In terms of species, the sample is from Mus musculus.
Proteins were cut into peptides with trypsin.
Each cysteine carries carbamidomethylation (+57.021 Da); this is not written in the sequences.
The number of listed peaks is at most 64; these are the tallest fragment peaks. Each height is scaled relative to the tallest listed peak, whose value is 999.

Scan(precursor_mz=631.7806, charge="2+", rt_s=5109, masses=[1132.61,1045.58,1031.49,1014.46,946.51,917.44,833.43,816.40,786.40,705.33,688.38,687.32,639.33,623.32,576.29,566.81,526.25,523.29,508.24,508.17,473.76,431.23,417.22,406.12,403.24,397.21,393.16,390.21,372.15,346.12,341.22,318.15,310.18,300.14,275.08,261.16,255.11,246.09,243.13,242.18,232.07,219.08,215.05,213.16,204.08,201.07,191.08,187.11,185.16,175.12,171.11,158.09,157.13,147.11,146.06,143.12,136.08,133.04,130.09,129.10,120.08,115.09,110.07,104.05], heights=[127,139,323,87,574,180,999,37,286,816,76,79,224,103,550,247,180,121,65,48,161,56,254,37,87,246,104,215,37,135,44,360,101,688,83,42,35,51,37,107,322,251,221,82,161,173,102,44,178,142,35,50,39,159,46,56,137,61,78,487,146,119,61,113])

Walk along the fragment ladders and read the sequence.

At charge 2+, a precursor m/z of 631.7806 gives a neutral mass of 1261.547 Da.

y series from the C-terminal end, starting value H2O + H+ (19.018):
y1 147.11: +128.09 = K
y2 310.18: +163.07 = Y
y3 397.21: +87.03 = S
y4 526.25: +129.04 = E
y5 639.33: +113.08 = L/I
y6 786.40: +147.07 = F
y7 917.44: +131.04 = M
y8 1031.49: +114.05 = N
MH+ - last y ion: 231.06 = a gap that fits A + C(+57.02) (order open)

b ladder as read from the N-terminus, with a proton (1.007) as the base:
b2 232.07: +231.06 = a gap that fits A + C(+57.02) (order open)
b3 346.12: +114.05 = N

Partial sequence: [231.06]NMFLESYK. Each L may be isoleucine.

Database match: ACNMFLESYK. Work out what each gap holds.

- AC[+57.0215]: calculated 231.068, observed 231.06
Its calculated mass is 1261.547 Da, and the precursor gives 1261.547.

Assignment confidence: 0.99
Annotated peaks:
mz,ion
104.05,imm. M
120.08,imm. F
129.10,y1-H2O
130.09,y1-NH3
133.04,imm. C(cam)
136.08,imm. Y
147.11,y1
204.08,a2
232.07,b2
310.18,y2
346.12,b3
393.16,int NMF
397.21,y3
406.12,int CNM
508.24,y4-H2O
526.25,y4
639.33,y5
786.40,y6
917.44,y7
1014.46,y8-NH3
1031.49,y8